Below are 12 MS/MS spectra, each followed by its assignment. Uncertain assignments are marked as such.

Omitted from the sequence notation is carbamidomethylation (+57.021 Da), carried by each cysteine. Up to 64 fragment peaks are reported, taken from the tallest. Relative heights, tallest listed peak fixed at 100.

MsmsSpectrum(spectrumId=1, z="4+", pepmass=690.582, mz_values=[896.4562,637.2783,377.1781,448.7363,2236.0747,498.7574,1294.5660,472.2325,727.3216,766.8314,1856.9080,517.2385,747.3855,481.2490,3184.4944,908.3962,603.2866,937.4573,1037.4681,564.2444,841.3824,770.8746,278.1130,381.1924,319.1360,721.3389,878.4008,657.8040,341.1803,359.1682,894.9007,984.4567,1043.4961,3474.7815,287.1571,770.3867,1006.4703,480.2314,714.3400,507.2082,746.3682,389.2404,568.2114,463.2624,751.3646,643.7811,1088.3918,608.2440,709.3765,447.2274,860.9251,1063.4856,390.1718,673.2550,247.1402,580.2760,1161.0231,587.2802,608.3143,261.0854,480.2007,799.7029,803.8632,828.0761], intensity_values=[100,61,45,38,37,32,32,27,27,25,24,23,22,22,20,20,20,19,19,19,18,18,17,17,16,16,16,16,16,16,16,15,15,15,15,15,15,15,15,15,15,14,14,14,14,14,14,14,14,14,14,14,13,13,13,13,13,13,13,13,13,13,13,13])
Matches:
1) NYVFYAQHPEKEEEVPSWHEIK (confidence 90%)
Modified residues: none | Chemical formula: C128H179N31O38 | Stretches of unproven order: N1-Y2, Y5-Q7, H8-V15, P16-H19, E20-K22
Peak assignments:
  896.4562 y7
  637.2783 int PSWHE
  377.1781 b3
  448.7363 y7^2
  2236.0747 y18
  1856.9080 y15-NH3
  481.2490 int VFYA
  937.4573 y15^2
  278.1130 b2
  359.1682 b3-H2O
  389.2404 y3
  261.0854 b2-NH3
  828.0761 y20^3

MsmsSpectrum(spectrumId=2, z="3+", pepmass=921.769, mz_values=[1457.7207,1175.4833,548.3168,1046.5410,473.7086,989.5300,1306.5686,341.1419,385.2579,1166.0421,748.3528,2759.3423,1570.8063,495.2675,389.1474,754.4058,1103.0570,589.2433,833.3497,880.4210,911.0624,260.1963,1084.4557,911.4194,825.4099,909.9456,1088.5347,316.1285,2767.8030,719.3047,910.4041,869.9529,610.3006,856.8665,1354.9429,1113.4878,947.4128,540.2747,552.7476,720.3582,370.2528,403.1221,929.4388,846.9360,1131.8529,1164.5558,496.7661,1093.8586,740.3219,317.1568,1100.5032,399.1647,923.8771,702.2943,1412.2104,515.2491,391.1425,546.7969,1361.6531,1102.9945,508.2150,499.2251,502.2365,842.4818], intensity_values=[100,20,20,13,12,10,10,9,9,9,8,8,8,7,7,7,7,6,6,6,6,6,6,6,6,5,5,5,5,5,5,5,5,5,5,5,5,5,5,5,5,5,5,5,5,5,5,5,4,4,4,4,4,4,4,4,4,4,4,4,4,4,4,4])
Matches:
1) CLDLSEDICSLPQDAGPCLAYLPR (confidence 90%)
Modified residues: only the fixed ones | Chemical formula: C117H187N31O40S3 | Stretches of unproven order: C1-D3, S5-D7, I8-S10, P12-A15, P17-A20, L22-R24
Peak assignments:
  1457.7207 y13
  1175.4833 b10-H2O
  548.3168 y4
  1046.5410 y9
  989.5300 y8
  1306.5686 b11
  385.2579 y3
  1570.8063 y14
  495.2675 y8^2
  389.1474 b3
  833.3497 b7
  720.3582 y13-H2O^2
  502.2365 b4

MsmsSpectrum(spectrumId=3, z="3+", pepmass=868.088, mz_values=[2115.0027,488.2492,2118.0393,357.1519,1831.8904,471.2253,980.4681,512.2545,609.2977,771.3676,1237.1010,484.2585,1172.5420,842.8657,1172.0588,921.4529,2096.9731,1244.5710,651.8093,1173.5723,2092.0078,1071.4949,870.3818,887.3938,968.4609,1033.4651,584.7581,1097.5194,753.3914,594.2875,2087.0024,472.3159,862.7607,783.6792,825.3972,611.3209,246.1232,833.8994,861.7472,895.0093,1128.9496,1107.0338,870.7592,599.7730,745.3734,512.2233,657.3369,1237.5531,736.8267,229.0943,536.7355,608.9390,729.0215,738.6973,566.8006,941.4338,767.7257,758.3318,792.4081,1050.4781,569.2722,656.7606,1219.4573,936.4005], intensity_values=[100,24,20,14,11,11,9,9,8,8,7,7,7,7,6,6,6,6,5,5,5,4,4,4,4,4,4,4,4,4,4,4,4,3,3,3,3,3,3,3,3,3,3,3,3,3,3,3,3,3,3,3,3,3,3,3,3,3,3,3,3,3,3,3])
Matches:
1) GYKYPPGGTPLEVNKDDPGEPMQL (confidence 90%)
Modified residues: none | Chemical formula: C116H176N28O38S | Stretches of unproven order: G1-Y4, P6-T9, P10-D17, P18-E20, P21-M22, Q23-L24
Peak assignments:
  2115.0027 b20
  488.2492 y4
  1831.8904 b17
  471.2253 y4-NH3
  512.2545 b4
  609.2977 b5
  771.3676 y7
  484.2585 a4
  1172.0588 b22^2
  921.4529 b9
  2096.9731 b20-H2O
  1097.5194 b21-H2O^2
  2087.0024 a20
  745.3734 b7-H2O
  792.4081 b15-H2O^2

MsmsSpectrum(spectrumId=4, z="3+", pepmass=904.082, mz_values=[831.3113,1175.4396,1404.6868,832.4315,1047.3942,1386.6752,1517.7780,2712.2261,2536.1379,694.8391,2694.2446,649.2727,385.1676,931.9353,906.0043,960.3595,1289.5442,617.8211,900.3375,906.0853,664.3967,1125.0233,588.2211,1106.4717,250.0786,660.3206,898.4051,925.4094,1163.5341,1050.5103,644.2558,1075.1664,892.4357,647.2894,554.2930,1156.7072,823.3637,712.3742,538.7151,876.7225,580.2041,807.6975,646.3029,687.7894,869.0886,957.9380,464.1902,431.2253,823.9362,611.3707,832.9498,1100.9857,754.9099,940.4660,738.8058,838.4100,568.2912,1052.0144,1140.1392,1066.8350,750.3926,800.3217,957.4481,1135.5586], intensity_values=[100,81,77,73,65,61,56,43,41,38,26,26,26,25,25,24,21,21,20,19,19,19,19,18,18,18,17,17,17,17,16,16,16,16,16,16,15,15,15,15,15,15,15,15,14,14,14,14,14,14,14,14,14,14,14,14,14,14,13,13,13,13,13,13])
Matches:
1) SPAEDKPEAPLVSTLQSEGYM[Oxidation]CER (confidence 90%)
Modified residues: oxidation on M21 | Chemical formula: C113H180N30O43S2 | Stretches of unproven order: S1-E4, D5-A9, P10-L11, S13-L15, G19-Y20, C22-E23
Peak assignments:
  831.3113 y6
  1175.4396 y9
  1404.6868 b14-H2O
  832.4315 b16^2
  1047.3942 y8
  1517.7780 b15-H2O
  2536.1379 b23
  385.1676 b4
  960.3595 y7
  617.8211 b12^2
  588.2211 y9^2
  898.4051 p-NH3^3
  925.4094 b9
  1163.5341 y20^2
  1050.5103 b20^2
  464.1902 y3
  611.3707 int PLVSTL
  940.4660 b18^2
  738.8058 y12^2
  568.2912 b11^2
  1135.5586 b11

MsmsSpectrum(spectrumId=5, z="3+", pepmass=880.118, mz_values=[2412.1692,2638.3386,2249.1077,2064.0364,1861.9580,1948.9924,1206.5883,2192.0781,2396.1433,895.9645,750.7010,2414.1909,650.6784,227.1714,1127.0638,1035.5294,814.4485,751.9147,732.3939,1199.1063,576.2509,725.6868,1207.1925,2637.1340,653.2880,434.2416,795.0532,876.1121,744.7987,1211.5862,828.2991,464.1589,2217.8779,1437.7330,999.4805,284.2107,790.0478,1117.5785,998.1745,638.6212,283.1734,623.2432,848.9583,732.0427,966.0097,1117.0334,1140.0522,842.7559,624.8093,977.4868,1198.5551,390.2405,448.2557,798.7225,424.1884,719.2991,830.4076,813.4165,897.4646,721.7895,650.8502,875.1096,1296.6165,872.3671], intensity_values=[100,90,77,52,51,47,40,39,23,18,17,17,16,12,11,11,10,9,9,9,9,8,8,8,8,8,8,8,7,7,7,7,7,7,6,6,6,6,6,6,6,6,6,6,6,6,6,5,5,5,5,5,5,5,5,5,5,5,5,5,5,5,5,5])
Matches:
1) LIYGQDSAYQSIAHYRPISNVSR (confidence 90%)
Modified residues: none | Chemical formula: C117H180N34O36 | Stretches of unproven order: Q10-R23
Peak assignments:
  2412.1692 y21
  2638.3386 p
  2249.1077 y20
  2064.0364 y18
  1861.9580 y16
  1948.9924 y17
  1206.5883 y21^2
  2192.0781 y19
  895.9645 y15^2
  227.1714 b2
  814.4485 y14^2
  966.0097 y17-H2O^2
  390.2405 b3
  830.4076 b8-H2O

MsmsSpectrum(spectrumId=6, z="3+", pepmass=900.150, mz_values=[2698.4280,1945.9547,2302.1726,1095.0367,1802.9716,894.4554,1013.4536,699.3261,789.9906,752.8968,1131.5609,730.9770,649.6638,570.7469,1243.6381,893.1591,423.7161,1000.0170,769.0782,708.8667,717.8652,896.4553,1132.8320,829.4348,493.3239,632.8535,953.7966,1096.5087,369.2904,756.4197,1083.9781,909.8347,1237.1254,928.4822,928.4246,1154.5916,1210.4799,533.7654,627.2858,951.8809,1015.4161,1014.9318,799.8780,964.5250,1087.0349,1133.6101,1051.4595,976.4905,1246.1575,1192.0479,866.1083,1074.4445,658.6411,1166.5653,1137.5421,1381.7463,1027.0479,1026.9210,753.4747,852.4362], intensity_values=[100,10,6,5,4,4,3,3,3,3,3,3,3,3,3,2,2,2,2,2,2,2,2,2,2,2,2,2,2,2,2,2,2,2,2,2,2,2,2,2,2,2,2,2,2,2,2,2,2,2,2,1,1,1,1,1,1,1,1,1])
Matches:
1) VLALLDKPPFLTQLHSCFQTVDR (confidence 60%)
Peak assignments:
  2698.4280 p
  1945.9547 y16
  2302.1726 y19
  1095.0367 y18^2
  894.4554 p-NH3^3
  1243.6381 y21^2
  753.4747 b7

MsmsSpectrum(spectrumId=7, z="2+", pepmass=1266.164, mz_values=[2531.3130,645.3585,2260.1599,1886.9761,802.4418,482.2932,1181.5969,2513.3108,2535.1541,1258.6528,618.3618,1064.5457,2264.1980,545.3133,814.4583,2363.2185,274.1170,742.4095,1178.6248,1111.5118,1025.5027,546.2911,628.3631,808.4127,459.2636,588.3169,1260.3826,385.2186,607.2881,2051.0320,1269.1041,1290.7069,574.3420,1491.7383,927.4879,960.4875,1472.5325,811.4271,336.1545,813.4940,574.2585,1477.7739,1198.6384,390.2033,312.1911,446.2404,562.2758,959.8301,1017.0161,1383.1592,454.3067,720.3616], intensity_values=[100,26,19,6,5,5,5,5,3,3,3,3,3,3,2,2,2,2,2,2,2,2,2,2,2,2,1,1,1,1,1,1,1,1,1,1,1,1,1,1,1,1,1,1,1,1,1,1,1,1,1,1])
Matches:
1) AVTPLYPANQADIIFDITEGNLR (confidence 90%)
Modified residues: none | Chemical formula: C114H179N29O36 | Stretches of unproven order: A1-T3, P4-L5, A8-N9, Q10-D12, F15-D16, I17-T18, G20-R23
Peak assignments:
  2531.3130 p
  645.3585 b6
  2260.1599 y20
  1886.9761 y17
  802.4418 y7
  482.2932 b5
  1064.5457 y9
  742.4095 b7
  1025.5027 y18^2
  459.2636 y4
  588.3169 y5
  385.2186 y3-NH3
  1290.7069 y11
  927.4879 b9
  312.1911 int TPL
  1017.0161 y18-NH3^2

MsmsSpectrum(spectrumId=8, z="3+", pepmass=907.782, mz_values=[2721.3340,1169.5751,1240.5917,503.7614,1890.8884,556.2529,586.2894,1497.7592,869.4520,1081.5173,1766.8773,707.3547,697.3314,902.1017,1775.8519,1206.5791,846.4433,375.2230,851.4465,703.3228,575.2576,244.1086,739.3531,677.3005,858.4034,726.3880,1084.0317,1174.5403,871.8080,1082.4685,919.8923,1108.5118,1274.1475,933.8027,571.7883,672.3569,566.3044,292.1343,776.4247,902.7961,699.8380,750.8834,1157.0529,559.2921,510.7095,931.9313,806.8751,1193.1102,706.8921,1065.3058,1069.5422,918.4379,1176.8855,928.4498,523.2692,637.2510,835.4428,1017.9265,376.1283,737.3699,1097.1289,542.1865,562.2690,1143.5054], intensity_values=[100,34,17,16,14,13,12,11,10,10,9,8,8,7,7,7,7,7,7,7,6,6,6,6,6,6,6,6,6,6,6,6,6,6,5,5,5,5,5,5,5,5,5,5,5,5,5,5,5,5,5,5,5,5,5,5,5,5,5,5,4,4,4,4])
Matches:
1) AEAHFSLIHYAGTVDYNITGWLDK (confidence 90%)
Modified residues: none | Chemical formula: C126H181N31O37 | Stretches of unproven order: A1-F5, S6-I8, G12-T13, D15-Y16, N17-W21, L22-K24
Peak assignments:
  2721.3340 p
  1169.5751 b10
  1240.5917 b11
  503.7614 b9^2
  556.2529 b5
  1497.7592 b14
  869.4520 b8
  902.1017 p-NH3^3
  1775.8519 b16
  1206.5791 y10-H2O
  375.2230 y3
  851.4465 b8-H2O
  858.4034 y15^2
  699.8380 b13^2
  918.4379 y16-NH3^2

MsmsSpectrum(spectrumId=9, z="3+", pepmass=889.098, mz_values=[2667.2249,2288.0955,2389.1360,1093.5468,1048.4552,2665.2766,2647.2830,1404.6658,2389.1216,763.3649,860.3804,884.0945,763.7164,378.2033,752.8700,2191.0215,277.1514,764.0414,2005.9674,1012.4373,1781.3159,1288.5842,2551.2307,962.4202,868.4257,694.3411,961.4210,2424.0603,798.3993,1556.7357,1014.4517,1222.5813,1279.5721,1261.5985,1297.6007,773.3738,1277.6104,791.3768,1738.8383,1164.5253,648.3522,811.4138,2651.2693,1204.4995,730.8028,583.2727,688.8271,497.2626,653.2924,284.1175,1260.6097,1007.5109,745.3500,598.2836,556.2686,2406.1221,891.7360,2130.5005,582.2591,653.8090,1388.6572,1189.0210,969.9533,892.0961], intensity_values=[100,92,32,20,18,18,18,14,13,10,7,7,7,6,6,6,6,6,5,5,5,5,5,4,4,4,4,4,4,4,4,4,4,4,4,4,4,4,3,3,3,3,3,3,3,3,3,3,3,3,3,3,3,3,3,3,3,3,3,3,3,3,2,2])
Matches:
1) IYTPGQSWHPYLEPQGTIYCVR (confidence 90%)
Modified residues: only the fixed ones | Chemical formula: C123H177N31O34S | Stretches of unproven order: I1-Y2, G5-Q6, S7-H9, P10-L12, P14-Q15, T17-R22
Peak assignments:
  2288.0955 y19
  2389.1360 y20
  1093.5468 y9
  2665.2766 p
  763.3649 y19^3
  378.2033 b3
  2191.0215 y18
  277.1514 b2
  2005.9674 y16
  868.4257 y7
  798.3993 y13^2
  1222.5813 y10
  811.4138 y6
  969.9533 b17-NH3^2

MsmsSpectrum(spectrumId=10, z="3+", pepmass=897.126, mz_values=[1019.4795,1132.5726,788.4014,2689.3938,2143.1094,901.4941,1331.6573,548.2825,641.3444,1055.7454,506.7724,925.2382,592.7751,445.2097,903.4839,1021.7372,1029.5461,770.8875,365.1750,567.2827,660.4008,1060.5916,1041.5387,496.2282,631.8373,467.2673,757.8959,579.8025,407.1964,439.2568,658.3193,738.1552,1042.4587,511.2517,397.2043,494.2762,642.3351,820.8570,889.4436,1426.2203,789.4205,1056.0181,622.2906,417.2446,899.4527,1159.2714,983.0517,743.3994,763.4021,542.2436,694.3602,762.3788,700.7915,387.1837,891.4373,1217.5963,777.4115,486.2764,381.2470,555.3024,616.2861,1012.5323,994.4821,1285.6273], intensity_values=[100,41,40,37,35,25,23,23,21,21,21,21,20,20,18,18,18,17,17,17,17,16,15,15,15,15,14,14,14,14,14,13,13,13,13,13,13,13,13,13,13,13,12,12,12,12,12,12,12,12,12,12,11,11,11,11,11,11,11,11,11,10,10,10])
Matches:
1) [Gln->pyro-Glu]-QSVHLVENEIQASIEQIFSHLER (confidence 90%)
Modified residues: cyclisation to pyroglutamate on the N-terminus | Chemical formula: C118H185N33O39 | Stretches of unproven order: Q1-L5, V6-E9, Q11-A12, S13-I14, S19-H20, L21-R23
Peak assignments:
  1019.4795 b9
  1132.5726 b10
  788.4014 y6
  901.4941 y7
  1331.6573 b12
  548.2825 b5
  641.3444 y5
  506.7724 y8-NH3^2
  1029.5461 y8
  770.8875 y13-NH3^2
  579.8025 y9^2
  622.2906 b11-NH3^2
  417.2446 y3
  891.4373 p-NH3^3
  1012.5323 y8-NH3

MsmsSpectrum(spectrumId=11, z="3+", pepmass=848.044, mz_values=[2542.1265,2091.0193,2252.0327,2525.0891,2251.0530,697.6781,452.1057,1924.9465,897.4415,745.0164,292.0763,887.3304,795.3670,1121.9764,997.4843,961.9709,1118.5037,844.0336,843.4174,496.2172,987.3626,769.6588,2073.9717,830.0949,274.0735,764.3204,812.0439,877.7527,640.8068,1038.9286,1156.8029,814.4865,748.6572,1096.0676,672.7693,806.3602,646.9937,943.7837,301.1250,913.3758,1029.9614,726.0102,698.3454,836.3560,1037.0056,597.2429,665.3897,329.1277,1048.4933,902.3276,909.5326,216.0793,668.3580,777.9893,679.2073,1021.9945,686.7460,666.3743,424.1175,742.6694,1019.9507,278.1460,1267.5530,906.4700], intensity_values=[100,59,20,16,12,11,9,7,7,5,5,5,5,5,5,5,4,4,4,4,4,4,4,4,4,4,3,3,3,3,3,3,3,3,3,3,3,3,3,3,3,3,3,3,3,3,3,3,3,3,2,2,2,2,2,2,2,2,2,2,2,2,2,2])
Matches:
1) CMCPAEHTSCRDQPFTILYR (confidence 90%)
Modified residues: only the fixed ones | Chemical formula: C106H164N32O33S4 | Stretches of unproven order: C1-M2, H7-T8, S9-Q13, P14-F15, T16-R20
Peak assignments:
  2542.1265 p
  2091.0193 y17
  2251.0530 y18
  697.6781 y17^3
  452.1057 b3
  897.4415 y14^2
  292.0763 b2
  997.4843 y16^2
  961.9709 y15^2
  987.3626 b8
  2073.9717 y17-NH3
  1037.0056 y17-H2O^2
  665.3897 y5
  329.1277 int CPA
  909.5326 y7
  686.7460 b11-H2O^2
  424.1175 a3

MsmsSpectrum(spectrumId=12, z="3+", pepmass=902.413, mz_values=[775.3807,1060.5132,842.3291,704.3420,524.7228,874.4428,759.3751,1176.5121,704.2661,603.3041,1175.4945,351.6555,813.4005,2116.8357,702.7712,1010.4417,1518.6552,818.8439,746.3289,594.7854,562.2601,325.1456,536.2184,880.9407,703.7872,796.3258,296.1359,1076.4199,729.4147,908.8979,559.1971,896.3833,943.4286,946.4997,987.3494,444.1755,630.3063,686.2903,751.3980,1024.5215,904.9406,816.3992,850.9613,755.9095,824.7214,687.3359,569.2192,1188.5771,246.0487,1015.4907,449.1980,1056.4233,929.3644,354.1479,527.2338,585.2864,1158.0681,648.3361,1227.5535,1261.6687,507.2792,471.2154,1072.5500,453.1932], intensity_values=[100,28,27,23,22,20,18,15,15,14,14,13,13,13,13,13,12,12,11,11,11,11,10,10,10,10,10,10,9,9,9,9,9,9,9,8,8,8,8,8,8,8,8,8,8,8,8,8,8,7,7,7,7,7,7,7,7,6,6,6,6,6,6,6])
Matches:
1) FSCFYHYAVDNLGADAVATGHYAR (confidence 90%)
Modified residues: only the fixed ones | Chemical formula: C122H169N33O36S | Stretches of unproven order: F1-H6, Y7-A8, D10-L12, G13-A14, D15-A16, G20-R24
Peak assignments:
  775.3807 y7
  1060.5132 y10
  842.3291 b6
  704.3420 y6
  874.4428 y8
  603.3041 y5
  1175.4945 b9
  594.7854 y12^2
  296.1359 int TGH
  1076.4199 b8
  1188.5771 y12
  449.1980 int YAVD
  1227.5535 y22-NH3^2

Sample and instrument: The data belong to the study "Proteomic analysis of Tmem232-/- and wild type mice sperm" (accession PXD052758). Origin (species): Mus musculus. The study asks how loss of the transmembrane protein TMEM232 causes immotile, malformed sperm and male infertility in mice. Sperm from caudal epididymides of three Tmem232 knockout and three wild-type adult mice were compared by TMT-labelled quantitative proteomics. The protease here was trypsin. Spectra from timsTOF Pro. Where isotope peaks gave a fragment's charge, it was converted to its singly charged m/z.